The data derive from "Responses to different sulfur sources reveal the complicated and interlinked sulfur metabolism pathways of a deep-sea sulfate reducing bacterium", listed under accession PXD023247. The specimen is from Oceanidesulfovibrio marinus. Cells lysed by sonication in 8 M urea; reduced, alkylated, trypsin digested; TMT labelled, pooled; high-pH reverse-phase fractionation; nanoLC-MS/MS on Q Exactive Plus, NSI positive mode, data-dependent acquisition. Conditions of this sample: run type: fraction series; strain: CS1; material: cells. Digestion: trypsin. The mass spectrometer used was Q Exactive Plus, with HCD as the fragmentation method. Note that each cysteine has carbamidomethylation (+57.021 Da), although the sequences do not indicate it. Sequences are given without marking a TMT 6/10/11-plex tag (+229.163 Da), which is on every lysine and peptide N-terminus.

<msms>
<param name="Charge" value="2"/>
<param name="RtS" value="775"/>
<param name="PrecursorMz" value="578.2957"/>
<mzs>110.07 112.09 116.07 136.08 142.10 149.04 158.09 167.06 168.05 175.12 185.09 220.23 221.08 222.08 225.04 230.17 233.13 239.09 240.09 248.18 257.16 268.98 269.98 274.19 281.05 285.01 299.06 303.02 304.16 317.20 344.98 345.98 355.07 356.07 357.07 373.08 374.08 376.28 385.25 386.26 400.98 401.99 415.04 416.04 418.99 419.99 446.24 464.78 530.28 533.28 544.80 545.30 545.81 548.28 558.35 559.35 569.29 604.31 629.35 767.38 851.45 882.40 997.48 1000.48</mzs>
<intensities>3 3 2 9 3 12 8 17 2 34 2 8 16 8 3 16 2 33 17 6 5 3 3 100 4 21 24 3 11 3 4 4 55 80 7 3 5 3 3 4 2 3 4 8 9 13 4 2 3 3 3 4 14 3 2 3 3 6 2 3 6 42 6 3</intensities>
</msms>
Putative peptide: SESAYDVR
P(correct): 0.99
Alternative assignments: none close
Precursor mass error: -0.2 ppm
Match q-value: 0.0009
Assigned peaks: [(274.19, "y2"), (882.40, "b6"), (175.12, "y1"), (230.17, "tag ion"), (136.08, "immonium Y"), (158.09, "y1-NH3"), (604.31, "b4"), (257.16, "y2-NH3"), (446.24, "b2"), (767.38, "b5"), (533.28, "b3"), (112.09, "immonium R-NH3"), (317.20, "b1"), (569.29, "p-H2O²⁺")]